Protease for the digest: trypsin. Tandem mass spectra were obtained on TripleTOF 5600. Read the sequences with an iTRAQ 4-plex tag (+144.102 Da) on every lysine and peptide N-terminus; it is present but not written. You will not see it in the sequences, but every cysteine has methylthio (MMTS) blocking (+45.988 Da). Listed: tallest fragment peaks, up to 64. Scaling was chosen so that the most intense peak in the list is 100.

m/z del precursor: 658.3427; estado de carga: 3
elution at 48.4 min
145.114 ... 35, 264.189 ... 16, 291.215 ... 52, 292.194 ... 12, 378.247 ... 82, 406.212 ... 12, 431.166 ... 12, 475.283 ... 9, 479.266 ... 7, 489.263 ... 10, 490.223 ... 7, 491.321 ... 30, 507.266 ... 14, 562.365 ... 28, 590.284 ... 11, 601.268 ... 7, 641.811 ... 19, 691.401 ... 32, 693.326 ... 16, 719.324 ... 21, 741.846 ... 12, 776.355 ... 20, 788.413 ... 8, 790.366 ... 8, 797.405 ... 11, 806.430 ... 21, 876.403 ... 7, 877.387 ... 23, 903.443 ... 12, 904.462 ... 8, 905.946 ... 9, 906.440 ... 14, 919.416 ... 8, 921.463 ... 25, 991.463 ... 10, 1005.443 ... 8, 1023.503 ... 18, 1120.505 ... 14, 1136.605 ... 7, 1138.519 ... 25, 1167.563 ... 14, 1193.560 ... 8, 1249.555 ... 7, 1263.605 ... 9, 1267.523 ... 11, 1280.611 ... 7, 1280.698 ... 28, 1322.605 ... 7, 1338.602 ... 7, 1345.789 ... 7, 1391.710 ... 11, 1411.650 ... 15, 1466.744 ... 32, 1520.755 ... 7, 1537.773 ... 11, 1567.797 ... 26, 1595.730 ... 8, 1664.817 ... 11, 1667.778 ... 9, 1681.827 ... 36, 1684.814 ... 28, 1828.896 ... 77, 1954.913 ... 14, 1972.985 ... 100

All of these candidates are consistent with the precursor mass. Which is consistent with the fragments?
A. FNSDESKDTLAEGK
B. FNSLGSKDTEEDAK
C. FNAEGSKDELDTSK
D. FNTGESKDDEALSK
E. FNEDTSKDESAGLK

D: FNTGESKDDEALSK.

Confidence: 0.99
Peak annotations: 291.22 = y1, 378.25 = y2, 406.21 = b2, 479.27 = a3, 489.26 = b3-18, 491.32 = y3, 507.27 = b3, 562.37 = y4, 590.28 = internal SKDD, 641.81 = b9^2, 691.40 = y5, 693.33 = b5, 741.85 = b11^2, 788.41 = y6-18, 806.43 = y6, 903.44 = y7-18, 921.46 = y7, 1167.56 = b8, 1280.70 = y9, 1391.71 = y10-18, 1411.65 = b10, 1466.74 = y11, 1567.80 = y12, 1664.82 = b13-18, 1681.83 = y13